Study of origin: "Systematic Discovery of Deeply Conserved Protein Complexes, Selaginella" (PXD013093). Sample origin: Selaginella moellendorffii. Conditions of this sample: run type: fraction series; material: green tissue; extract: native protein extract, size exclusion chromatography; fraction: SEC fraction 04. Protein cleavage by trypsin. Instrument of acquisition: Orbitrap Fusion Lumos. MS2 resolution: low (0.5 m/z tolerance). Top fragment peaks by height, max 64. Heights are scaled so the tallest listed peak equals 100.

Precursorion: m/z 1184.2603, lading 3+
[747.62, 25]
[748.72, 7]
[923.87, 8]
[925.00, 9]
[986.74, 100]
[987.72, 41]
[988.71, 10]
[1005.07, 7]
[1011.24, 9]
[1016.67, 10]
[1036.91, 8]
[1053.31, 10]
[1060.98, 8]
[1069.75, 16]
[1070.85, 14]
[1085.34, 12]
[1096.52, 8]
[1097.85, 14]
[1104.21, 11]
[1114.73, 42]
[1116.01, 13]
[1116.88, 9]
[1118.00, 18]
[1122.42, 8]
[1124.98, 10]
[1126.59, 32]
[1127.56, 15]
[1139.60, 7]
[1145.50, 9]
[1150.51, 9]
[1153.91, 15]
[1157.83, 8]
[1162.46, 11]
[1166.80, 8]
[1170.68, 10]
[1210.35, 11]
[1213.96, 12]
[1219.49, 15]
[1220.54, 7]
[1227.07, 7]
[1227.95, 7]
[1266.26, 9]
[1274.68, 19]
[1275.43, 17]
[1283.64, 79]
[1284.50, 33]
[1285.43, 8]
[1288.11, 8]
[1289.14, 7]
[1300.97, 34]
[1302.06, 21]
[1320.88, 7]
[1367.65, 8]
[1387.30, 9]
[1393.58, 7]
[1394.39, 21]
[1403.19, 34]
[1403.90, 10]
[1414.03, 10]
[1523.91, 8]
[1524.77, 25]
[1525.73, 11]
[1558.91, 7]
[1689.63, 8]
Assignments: y_7 = 747.62; y_10 = 986.74; y_11 = 1114.73; y_12 = 1213.96; y_13 = 1300.97; y_14 = 1414.03; b_10 = 1036.91; b_19²⁺ = 1069.75; b_22²⁺ = 1219.49; b_23²⁺ = 1283.64; b_25²⁺ = 1367.65; b_26²⁺ = 1403.19; y_15-H2O = 1523.91; b_22-H2O²⁺ = 1210.35; y_7+i = 748.72; y_10+i = 987.72; y_13+i = 1302.06
Sequence: IPLHASSQSDIDEIENLFQISVQPAAPVDSSSR (strong, 90%)
PTMs: none | Precursor error: +0.1 ppm | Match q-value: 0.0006 | Measured neutral mass: 3549.759 Da